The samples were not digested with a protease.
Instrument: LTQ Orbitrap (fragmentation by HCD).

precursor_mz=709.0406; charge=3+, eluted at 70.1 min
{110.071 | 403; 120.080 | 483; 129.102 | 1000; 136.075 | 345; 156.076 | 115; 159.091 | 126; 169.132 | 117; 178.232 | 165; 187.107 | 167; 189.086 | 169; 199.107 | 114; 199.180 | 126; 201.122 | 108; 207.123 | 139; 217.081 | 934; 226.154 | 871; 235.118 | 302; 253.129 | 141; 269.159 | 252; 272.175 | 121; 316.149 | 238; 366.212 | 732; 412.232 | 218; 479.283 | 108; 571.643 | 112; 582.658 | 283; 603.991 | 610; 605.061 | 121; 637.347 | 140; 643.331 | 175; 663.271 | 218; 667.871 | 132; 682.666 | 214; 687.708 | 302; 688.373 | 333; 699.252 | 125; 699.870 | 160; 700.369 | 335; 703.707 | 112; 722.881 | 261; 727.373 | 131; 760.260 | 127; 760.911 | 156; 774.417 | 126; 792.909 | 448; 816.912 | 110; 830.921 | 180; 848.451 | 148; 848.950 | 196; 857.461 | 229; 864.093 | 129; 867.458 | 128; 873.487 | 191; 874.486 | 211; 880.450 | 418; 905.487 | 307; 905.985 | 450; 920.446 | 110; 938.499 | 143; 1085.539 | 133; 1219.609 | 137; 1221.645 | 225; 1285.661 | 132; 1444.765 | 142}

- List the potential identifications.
  TDVPKWISIM(ox)TERSVPHL
Estimated probability: 99%

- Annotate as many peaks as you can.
  110.071 [imm. H], 159.091 [imm. W], 189.086 [a2+], 217.081 [b2+], 269.159 [y2+], 316.149 [b3+], 366.212 [y3+], 412.232 [int PKW], 603.991 [y15+++], 643.331 [y11++], 667.871 [y12-CH4SO++], 687.708 [p-CH4SO+++], 699.870 [y12++], 727.373 [b6+], 760.911 [y13-CH4SO++], 792.909 [y13++], 830.921 [b14++], 848.451 [y14-NH3++], 848.950 [y14-NH3++ isotope], 873.487 [y15-CH4SO++], 880.450 [b15++], 905.487 [y15++], 905.985 [y15++ isotope], 938.499 [y8+], 1085.539 [y9+], 1221.645 [y11-CH4SO+], 1285.661 [y11+]